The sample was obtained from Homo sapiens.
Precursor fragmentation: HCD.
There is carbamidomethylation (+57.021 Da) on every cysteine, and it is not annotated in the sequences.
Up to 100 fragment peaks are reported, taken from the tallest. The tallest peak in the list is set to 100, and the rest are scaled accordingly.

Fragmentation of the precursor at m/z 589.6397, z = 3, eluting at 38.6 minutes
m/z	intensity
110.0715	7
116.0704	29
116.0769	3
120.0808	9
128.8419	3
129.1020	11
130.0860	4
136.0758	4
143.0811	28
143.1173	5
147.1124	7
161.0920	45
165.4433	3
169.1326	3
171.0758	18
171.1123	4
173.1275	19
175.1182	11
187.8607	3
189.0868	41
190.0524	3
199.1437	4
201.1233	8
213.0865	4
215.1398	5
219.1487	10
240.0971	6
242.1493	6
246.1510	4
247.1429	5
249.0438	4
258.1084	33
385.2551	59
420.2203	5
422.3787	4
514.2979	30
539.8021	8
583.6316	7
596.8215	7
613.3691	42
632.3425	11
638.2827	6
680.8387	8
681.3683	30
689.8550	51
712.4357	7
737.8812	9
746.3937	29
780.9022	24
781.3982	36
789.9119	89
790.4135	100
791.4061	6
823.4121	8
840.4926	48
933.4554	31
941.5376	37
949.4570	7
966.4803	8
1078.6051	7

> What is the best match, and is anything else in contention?
STSLDANHTGAVVEPLR, probability 0.99

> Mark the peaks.
110.0715: imm H, 143.1173: internal-AV-28, 161.0920: a2, 171.0758: b2-18, 171.1123: internal-AV, 173.1275: internal-SL-28, 175.1182: y1, 189.0868: b2, 199.1437: internal-VV, 201.1233: internal-SL, 258.1084: b3-18, 385.2551: y3, 514.2979: y4, 539.8021: y10^2, 583.6316: prec-18^3, 596.8215: y11^2, 613.3691: y5, 632.3425: y12^2, 689.8550: y13^2, 712.4357: y6, 737.8812: y14-17^2, 746.3937: y14^2, 780.9022: y15-18^2, 781.3982: y15-17^2, 789.9119: y15^2, 790.4135: y15^2+i, 840.4926: y8, 941.5376: y9, 1078.6051: y10

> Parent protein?
Oxidative stress-responsive serine-rich protein 1 (OSER1, Q9NX31), residues 135 to 151.

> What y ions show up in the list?
y1, y3, y4, y5, y6, y8, y9, y10, y11, y12, y13, y14 and y15.

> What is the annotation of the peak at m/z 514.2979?
The ion at m/z 514.2979 is y4, corresponding to the last 4 residues (EPLR), charge 1+.